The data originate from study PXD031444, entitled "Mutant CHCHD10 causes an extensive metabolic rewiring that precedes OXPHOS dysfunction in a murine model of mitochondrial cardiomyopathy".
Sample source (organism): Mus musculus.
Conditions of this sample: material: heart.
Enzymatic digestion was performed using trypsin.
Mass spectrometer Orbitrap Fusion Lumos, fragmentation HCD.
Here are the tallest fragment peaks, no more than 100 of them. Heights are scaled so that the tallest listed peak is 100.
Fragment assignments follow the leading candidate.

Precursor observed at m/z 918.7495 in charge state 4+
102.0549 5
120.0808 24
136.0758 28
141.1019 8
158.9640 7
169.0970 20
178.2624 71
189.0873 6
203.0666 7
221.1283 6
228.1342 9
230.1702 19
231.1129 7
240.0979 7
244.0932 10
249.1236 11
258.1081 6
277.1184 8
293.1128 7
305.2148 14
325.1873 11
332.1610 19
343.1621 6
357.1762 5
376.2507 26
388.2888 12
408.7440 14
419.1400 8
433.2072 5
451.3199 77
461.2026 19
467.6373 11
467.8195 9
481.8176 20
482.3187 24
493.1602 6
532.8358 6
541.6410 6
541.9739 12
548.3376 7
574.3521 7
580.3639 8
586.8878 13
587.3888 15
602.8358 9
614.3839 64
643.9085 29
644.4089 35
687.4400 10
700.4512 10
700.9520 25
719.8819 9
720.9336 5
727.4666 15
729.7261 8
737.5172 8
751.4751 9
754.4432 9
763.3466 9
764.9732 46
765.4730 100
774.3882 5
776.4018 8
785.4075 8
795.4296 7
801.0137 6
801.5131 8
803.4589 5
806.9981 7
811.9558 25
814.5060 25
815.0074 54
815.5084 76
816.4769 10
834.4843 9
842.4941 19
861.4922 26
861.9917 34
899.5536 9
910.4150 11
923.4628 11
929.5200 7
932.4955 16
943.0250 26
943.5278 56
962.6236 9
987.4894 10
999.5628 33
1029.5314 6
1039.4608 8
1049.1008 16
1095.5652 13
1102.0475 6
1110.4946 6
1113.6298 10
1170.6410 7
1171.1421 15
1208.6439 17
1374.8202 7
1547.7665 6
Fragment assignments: immonium E = 102.0549; immonium Y = 136.0758; cleaved tag = 305.2148; VQD internal = 343.1621; QDL internal = 357.1762; b1 = 376.2507; y1 = 451.3199; M[+15.9949]ETD internal = 493.1602; b3 = 574.3521; y2 = 614.3839; b4 = 687.4400; y3 = 727.4666; b8^2 = 754.4432; b9^2 = 811.9558; b5 = 816.4769; y4 = 842.4941; b10^2 = 861.4922; b10^2 isotope = 861.9917; b11^2 = 943.0250; b11^2 isotope = 943.5278; b12^2 = 999.5628; b13^2 = 1049.1008; b15^2 = 1170.6410; b15^2 isotope = 1171.1421
Assignment: [+304.2071]-APTIEQMK[+304.2071]DVYIVQDLM[+15.9949]ETDLYK[+304.2071], 99%
Modifications: a TMTpro tag on the N-terminus, a TMTpro tag on K8, oxidation on M17 and a TMTpro tag on K23
Molecular formula: C146[13C]21H270N30[15N]6O50S2
Calculated monoisotopic mass: 3670.9660 Da
Error: +0.8 ppm
Order not shown by the fragments: P2-T3, Q6-K8, Q14-D15, L16-T19